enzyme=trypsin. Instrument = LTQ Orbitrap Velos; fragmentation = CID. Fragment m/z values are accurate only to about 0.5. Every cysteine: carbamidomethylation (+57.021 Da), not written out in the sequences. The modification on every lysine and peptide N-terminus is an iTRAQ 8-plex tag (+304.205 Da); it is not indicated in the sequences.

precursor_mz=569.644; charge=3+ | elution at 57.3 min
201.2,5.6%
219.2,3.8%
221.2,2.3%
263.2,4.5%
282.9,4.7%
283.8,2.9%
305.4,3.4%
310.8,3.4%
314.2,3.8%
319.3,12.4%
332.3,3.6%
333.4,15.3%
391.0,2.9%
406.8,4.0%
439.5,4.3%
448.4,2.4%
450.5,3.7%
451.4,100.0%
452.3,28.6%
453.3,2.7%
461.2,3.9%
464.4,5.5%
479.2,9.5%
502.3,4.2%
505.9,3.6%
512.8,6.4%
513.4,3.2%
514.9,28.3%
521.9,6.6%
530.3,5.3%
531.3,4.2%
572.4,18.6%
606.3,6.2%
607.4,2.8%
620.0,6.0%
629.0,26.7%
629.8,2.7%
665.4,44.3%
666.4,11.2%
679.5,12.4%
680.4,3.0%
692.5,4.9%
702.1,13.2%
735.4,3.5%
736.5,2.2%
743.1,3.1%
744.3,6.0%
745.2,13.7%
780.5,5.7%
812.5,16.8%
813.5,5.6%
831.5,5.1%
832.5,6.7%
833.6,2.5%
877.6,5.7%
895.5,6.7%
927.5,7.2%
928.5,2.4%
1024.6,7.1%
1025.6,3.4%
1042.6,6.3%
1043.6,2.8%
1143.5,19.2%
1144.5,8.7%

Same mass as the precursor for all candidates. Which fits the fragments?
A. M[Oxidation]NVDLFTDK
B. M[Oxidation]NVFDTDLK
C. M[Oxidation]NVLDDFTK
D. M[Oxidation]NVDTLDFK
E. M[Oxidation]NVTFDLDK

The answer is M[Oxidation]NVFDTDLK, option B. b and y ion matches: 9 for A, 13 for B, 5 for C, 8 for D and 7 for E.

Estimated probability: 99%
Fragment matches:
333.4 → b3²⁺
391.0 → y4²⁺
406.8 → b4²⁺
448.4 → y5²⁺
451.4 → y1
464.4 → b5²⁺
514.9 → b6²⁺
521.9 → y6²⁺
572.4 → b7²⁺
665.4 → b3
666.4 → b3+i
679.5 → y3
680.4 → y3+i
780.5 → y4
812.5 → b4
813.5 → b4+i
877.6 → y5-H2O
895.5 → y5
927.5 → b5
928.5 → b5+i
1024.6 → y6-H2O
1042.6 → y6
1043.6 → y6+i
1143.5 → b7
1144.5 → b7+i